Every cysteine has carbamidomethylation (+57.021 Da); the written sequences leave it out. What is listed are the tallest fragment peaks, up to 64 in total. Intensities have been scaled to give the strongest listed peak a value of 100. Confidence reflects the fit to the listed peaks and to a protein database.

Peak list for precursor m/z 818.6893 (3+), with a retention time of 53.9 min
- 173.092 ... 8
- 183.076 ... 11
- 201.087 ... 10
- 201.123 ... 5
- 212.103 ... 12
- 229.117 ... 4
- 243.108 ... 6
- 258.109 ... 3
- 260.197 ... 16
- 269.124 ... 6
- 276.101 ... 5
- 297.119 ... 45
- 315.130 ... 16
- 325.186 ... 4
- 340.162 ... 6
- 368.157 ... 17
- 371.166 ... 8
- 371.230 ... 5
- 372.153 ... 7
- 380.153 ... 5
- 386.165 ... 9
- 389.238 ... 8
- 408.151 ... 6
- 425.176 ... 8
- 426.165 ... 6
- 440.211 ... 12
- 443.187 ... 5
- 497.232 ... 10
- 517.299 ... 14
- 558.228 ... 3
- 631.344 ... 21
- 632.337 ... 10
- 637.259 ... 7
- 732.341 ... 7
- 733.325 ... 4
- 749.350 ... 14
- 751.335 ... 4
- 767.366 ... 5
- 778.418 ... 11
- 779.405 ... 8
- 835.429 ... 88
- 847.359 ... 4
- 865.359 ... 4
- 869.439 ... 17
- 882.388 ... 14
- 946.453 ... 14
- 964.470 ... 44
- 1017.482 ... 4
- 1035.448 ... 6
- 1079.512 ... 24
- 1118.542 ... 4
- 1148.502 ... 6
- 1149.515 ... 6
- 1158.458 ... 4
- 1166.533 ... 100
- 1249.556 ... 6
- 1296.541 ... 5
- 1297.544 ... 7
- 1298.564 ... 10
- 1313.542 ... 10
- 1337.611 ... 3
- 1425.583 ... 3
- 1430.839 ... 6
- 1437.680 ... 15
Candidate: EANAGPNLDMQM(ox)SDEGFNQEIK
Probability: 0.50
Alternative assignments: EANAGPNLDM(ox)QMSDEGFNQEIK - 0.50
Taxon: Sordaria macrospora; Neutral mass: 2453.046 Da
Interpreted peaks (best match):
ion	m/z
a2	173.092
b2-H2O	183.076
b2	201.087
internal LD-CO	201.123
internal PN	212.103
internal LD	229.117
internal NQ	243.108
internal QE	258.109
y2	260.197
internal GPN	269.124
internal QM(ox)	276.101
b3-H2O	297.119
b3	315.130
internal PNL	325.186
internal NAGP	340.162
b4-H2O	368.157
y3-H2O	371.230
internal NQE	372.153
b4	386.165
y3	389.238
b5-H2O	425.176
b5-NH3	426.165
internal PNLD	440.211
b5	443.187
y4	517.299
y5	631.344
b7-NH3	637.259
b8-H2O	749.350
b8	767.366
y6	778.418
y7	835.429
b9-NH3	865.359
b9	882.388
y8-H2O	946.453
y8	964.470
y9	1079.512
y10-NH3	1149.515
y10	1166.533
y11-NH3	1296.541
y11-NH3 isotope	1297.544

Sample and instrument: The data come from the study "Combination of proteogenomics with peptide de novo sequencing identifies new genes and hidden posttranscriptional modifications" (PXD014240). The biological source of the sample is Sordaria macrospora. Sample conditions: strain: R19027 (wild type); genotype: wild type; genome: PRJNA391581; material: mycelium; time: 7 days; medium: BMM liquid medium; method: trypsin digestion, pH 8. The enzyme used for digestion was trypsin.